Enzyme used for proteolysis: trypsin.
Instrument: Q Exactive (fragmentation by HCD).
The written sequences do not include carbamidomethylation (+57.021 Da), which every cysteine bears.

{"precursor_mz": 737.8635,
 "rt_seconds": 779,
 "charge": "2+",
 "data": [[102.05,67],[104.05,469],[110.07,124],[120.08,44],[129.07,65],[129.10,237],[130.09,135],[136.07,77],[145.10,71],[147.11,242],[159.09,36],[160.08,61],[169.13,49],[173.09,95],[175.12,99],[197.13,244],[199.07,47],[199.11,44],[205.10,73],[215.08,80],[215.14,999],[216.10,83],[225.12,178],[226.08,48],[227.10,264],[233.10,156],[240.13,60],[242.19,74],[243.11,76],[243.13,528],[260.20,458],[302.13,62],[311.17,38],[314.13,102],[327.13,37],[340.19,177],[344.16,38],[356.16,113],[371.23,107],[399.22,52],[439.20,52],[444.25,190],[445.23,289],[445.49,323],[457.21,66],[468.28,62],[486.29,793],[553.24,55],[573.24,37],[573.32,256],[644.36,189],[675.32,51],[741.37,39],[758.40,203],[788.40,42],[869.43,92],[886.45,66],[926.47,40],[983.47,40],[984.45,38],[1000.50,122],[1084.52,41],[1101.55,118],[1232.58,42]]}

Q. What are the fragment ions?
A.
- 147.11: y1
- 260.20: y2
- 486.29: y4
- 573.32: y5
- 644.36: y6
- 758.40: y7
- 886.45: y8
- 1000.50: y9
- 1101.55: y10
- 1232.58: y11
- 243.13: b2
- 129.10: y1-H2O
- 130.09: y1-NH3
- 242.19: y2-H2O
- 371.23: y3-H2O
- 468.28: y4-H2O
- 869.43: y8-NH3
- 983.47: y9-NH3
- 1084.52: y10-NH3
- 225.12: b2-H2O
- 356.16: b3-H2O
- 457.21: b4-H2O
- 102.05: a1
- 215.14: a2
- 199.11: int PE-CO
- 205.10: int MT-CO
- 215.08: int MT-H2O
- 216.10: int TN
- 227.10: int PE
- 233.10: int MT
- 243.11: int NQ
- 314.13: int SPE
- 340.19: int PEL
- 344.16: int TNQ
- 104.05: immonium M

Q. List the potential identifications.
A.
  ELMTNQNASPELK - 99%

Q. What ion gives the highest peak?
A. Peak m/z 215.14 -> a2: the first 2 residues (EL), charge 1+, minus CO.